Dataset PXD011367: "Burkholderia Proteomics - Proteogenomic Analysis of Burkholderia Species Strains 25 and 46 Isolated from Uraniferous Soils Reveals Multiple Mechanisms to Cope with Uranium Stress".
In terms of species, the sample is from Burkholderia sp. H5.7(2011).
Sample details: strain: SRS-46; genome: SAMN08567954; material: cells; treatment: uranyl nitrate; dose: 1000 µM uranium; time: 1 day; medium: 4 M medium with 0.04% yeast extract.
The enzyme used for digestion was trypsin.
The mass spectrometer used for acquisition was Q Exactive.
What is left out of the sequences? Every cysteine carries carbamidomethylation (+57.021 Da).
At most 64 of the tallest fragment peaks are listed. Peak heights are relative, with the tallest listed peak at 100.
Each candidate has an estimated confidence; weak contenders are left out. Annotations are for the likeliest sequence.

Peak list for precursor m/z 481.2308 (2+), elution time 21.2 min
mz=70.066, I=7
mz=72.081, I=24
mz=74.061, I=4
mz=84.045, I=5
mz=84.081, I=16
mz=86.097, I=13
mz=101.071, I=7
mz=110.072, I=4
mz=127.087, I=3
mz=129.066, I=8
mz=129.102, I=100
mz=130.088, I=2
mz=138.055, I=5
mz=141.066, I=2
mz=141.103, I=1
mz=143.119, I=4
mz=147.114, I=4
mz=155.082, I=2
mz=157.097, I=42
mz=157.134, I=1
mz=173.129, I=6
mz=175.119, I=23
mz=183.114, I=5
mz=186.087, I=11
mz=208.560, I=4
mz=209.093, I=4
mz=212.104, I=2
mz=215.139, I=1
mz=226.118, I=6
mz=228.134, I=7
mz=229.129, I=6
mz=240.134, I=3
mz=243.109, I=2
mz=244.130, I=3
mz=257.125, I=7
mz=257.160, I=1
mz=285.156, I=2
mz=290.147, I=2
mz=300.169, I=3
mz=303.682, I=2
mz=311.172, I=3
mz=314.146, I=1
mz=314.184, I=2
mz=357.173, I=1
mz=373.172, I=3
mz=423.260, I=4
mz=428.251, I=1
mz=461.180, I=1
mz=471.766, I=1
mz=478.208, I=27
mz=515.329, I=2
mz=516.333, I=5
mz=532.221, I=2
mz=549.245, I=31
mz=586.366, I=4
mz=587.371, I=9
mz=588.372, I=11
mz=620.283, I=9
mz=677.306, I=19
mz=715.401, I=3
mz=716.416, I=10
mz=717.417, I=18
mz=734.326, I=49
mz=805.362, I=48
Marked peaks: 175.119 y1, 290.147 y2, 478.208 y4, 549.245 y5, 620.283 y6, 677.306 y7, 734.326 y8, 805.362 y9, 157.097 b2, 228.134 b3, 285.156 b4, 461.180 y4-17, 532.221 y5-17, 129.102 a2, 257.160 a4, 101.071 int. AG-28, 129.066 int. AG, 186.087 int. AGG, 257.125 int. AGGA, 72.081 immonium V
Match: GVAGGAAGMDR
How sure: very high, 99%
Calculated monoisotopic mass: 960.4447 Da; Precursor error: +2.4 ppm; Protein match: Uridylate kinase (pyrH, A0A095DSH7); Residues: 59-69; Observed mass: 960.447 Da; Order taken from the database: G1-V2, G8-M9